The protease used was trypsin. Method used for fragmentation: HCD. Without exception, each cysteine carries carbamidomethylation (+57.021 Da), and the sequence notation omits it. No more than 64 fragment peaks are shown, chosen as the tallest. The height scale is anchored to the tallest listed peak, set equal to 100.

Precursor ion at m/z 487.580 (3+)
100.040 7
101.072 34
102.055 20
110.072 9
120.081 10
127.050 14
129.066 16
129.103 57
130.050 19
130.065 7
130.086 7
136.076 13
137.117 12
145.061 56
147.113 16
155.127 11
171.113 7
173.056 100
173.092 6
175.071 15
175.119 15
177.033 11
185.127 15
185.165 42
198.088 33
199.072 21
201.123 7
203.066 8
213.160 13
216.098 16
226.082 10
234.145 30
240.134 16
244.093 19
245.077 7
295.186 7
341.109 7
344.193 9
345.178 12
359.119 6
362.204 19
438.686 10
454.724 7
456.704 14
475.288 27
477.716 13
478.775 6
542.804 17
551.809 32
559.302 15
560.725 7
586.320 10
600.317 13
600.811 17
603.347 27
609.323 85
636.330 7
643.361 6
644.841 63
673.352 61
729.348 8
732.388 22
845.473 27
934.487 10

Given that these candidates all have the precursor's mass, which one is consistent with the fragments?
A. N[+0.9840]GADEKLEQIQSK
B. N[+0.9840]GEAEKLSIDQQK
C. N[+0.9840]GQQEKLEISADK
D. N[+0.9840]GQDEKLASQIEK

A

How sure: 99%
Assigned peaks: 101.07 [imm(Q)], 102.06 [imm(E)], 129.07 [internal GA], 129.10 [y1-H2O], 130.09 [y1-NH3], 145.06 [a2], 147.11 [y1], 173.06 [b2], 173.09 [y3-NH3(2+)], 216.10 [a3], 226.08 [b3-H2O], 234.15 [y2], 244.09 [b3], 245.08 [internal DE], 341.11 [b4-H2O], 344.19 [y3-H2O], 345.18 [y3-NH3], 359.12 [b4], 362.20 [y3], 475.29 [y4], 478.78 [y8-NH3(2+)], 542.80 [y9-H2O(2+)], 551.81 [y9(2+)], 586.32 [y5-NH3], 600.32 [y10-H2O(2+)], 600.81 [y10-NH3(2+)], 603.35 [y5], 609.32 [y10(2+)], 636.33 [y11-NH3(2+)], 644.84 [y11(2+)], 673.35 [y12(2+)], 729.35 [b7], 732.39 [y6], 845.47 [y7]